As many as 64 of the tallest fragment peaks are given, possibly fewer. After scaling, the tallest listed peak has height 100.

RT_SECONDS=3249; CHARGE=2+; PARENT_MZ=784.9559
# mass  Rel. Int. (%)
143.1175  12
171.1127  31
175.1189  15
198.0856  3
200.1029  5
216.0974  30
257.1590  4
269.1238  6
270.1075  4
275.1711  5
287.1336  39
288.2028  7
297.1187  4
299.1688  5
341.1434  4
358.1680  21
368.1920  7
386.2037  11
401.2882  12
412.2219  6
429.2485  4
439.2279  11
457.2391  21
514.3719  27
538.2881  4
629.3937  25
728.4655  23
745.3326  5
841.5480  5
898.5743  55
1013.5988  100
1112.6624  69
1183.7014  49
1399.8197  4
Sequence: VASQAVDGLVDIIIR (near certain)
PTMs: none; Theoretical neutral mass: 1567.8934 Da; Explained intensity: 90%; Bond coverage: 12 of 14; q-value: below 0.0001; Source protein: DNA-binding protein HU-beta (RAM_08700, A0A9R0U776); Protein's organism: Amycolatopsis mediterranei; Order not shown by the fragments: V1-A2, S3-Q4
Fragment matches:
175.1189  y1
288.2028  y2
401.2882  y3
514.3719  y4
629.3937  y5
728.4655  y6
841.5480  y7
898.5743  y8
1013.5988  y9
1112.6624  y10
1183.7014  y11
171.1127  b2
386.2037  b4
457.2391  b5
368.1920  b4-H2O
439.2279  b5-H2O
143.1175  a2
429.2485  a5
198.0856  int SQ-H2O
200.1029  int QA
216.0974  int SQ
269.1238  int ASQ-H2O
287.1336  int ASQ
299.1688  int QAV

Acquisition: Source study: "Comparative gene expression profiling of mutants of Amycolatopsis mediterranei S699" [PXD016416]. Sample organism: Amycolatopsis mediterranei S699. Sample conditions: material: cells. Proteolysis: trypsin. Measurements were performed with Q Exactive as the instrument.